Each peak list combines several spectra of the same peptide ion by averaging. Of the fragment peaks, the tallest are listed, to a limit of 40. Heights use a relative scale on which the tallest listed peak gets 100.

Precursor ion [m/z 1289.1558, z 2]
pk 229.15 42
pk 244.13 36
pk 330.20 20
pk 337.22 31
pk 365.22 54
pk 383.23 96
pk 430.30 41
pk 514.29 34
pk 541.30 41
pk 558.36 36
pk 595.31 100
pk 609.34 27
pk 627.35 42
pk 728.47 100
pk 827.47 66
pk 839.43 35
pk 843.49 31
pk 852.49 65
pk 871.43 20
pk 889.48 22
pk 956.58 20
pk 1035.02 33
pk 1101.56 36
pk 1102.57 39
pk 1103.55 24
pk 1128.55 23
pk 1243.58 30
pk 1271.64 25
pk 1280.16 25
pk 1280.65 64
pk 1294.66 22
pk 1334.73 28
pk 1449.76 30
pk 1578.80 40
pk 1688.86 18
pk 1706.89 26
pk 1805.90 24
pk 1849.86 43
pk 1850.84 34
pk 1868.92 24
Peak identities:
  430.30 y4
  558.36 y5
  728.47 y7
  843.49 y8
  956.58 y9
  1334.73 y12
  1449.76 y13
  1578.80 y14
  1706.89 y15
  1128.55 b10
  1243.58 b11
  1849.86 b16
  1280.16 prec-H2O(2+)
  1280.65 prec-NH3(2+)
  1850.84 b16 iso1
Plausible peptides: {"LGLNSEEQKEDTNYLDGIQGLLK": "very likely"}
PTMs: none; Chemical formula: C111H181N29O41; Theoretical neutral mass: 2576.2970 Da; Cleavages seen: 9 of 22; Organism: Escherichia coli; Order not shown by the fragments: L1-Q8, T12-Y14, G17-I18, G20-K23

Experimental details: Species of origin: Escherichia coli. Ion dissociation was performed by HCD.